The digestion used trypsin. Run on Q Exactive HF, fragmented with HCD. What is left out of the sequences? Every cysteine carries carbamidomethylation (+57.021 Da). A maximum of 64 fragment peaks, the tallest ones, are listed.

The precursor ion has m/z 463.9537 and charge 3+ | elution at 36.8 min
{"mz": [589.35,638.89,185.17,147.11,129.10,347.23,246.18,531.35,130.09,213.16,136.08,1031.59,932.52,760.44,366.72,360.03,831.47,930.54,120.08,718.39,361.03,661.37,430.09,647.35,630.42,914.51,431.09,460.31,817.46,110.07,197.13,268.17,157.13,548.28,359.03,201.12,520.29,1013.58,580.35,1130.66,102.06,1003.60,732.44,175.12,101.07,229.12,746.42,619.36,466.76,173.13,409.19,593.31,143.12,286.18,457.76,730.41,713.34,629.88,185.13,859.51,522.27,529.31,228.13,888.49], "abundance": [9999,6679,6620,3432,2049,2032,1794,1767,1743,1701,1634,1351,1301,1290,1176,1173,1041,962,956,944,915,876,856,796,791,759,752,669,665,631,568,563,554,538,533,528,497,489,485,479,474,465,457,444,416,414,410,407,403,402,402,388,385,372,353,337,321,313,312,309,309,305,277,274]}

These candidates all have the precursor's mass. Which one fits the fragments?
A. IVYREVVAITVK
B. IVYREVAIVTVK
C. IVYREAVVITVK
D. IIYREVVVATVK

IVYREVVAITVK, labeled A. Totals of matched b and y ions: 13 for A, 10 for B, 10 for C and 4 for D.

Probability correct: 0.99
Identified fragments:
102.06 → imm. E
129.10 → y1-H2O
130.09 → y1-NH3
136.08 → imm. Y
147.11 → y1
157.13 → AI-CO internal
173.13 → TV-CO internal
185.13 → AI internal
185.17 → a2
201.12 → TV internal
213.16 → b2
229.12 → EV internal
246.18 → y2
268.17 → AIT-H2O internal
286.18 → AIT internal
347.23 → y3
460.31 → y4
531.35 → y5
548.28 → VYRE internal
580.35 → y10-H2O++
589.35 → y10++
629.88 → y11-H2O++
630.42 → y6
638.89 → y11++
661.37 → b5
732.44 → a6
760.44 → b6
859.51 → b7
930.54 → b8